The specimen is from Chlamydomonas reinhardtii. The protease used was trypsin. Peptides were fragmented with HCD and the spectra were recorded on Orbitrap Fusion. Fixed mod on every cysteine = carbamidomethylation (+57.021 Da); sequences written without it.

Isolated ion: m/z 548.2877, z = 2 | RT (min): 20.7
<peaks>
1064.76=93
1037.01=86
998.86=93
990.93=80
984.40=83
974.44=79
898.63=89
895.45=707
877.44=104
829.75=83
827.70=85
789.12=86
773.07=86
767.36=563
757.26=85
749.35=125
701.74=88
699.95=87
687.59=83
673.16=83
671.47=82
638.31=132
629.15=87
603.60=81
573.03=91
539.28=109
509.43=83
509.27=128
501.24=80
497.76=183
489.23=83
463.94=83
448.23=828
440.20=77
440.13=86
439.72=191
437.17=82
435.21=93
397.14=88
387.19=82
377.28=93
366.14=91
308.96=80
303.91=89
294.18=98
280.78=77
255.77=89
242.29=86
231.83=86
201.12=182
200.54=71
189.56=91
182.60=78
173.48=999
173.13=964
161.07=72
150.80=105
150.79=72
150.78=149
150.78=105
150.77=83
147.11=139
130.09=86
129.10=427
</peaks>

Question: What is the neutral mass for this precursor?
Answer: The expression (m/z − 1.00728) × 2 evaluates to 1094.561 Da.

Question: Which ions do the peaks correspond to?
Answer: 147.11 (y1), 294.18 (y2), 509.27 (y4), 638.31 (y5), 767.36 (y6), 895.45 (y7), 448.23 (y7++), 497.76 (y8++), 201.12 (b2), 129.10 (y1-H2O), 130.09 (y1-NH3), 749.35 (y6-H2O), 877.44 (y7-H2O), 439.72 (y7-NH3++), 173.13 (a2), 539.28 (prec-H2O++), 387.19 (internal KEE)

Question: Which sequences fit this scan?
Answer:
1) TVKEESQFK, secure, 99%

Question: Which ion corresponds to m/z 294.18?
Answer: m/z: 294.18 | Ion: y2 | Description: the last 2 residues (FK), charge 1+

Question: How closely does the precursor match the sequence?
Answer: Calculated m/z: 548.2877; error: +0.1 ppm.

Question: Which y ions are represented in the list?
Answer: y1, y2, y4, y5, y6, y7 and y8.

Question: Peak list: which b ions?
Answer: b2.